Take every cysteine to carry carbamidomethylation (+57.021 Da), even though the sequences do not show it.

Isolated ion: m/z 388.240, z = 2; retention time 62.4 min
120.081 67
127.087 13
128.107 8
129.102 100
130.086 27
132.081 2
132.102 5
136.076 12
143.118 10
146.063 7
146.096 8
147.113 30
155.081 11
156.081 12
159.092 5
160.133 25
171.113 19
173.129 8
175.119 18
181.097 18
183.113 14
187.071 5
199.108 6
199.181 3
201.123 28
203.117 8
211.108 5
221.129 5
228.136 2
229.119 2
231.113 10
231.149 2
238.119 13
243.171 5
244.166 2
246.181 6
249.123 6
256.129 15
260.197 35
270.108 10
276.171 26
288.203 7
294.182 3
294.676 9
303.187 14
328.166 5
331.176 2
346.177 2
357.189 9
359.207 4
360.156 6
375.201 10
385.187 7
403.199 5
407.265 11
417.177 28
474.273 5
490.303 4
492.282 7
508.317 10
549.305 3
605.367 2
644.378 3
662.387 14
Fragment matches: 132.10 (y1 +L); 260.20 (y2 +K); 407.27 (y3 +F); 508.32 (y4 +T); 605.37 (y5 +P); 303.19 (y5^2); 662.39 (y6 +G); 171.11 (b2 +IG); 644.38 (b6); 243.17 (y2-NH3); 490.30 (y4-H2O); 294.18 (y5-H2O^2); 294.68 (y5-NH3^2); 143.12 (a2); 238.12 (internal GPT-H2O); 256.13 (internal GPT); 328.17 (internal PTF-H2O); 346.18 (internal PTF); 403.20 (internal GPTF); 474.27 (internal PTFK); 120.08 (imm. F)
Ranking: {"IGPTFKL": "99%"}
Molecular formula: C38H62N8O9
Calculated monoisotopic mass: 774.4640 Da
Matched intensity: 33%
Cleavages seen: 6 of 6
Species: Treponema denticola
Measured neutral mass: 774.465 Da
Stretches of unproven order: none

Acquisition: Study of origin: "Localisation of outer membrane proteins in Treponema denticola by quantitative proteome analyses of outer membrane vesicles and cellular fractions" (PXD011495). The origin of the sample is Treponema denticola ATCC 35405. Recorded for this sample: strain: ATCC 35405. The protein sample was treated with trypsin for digestion. Spectra were acquired on Q Exactive.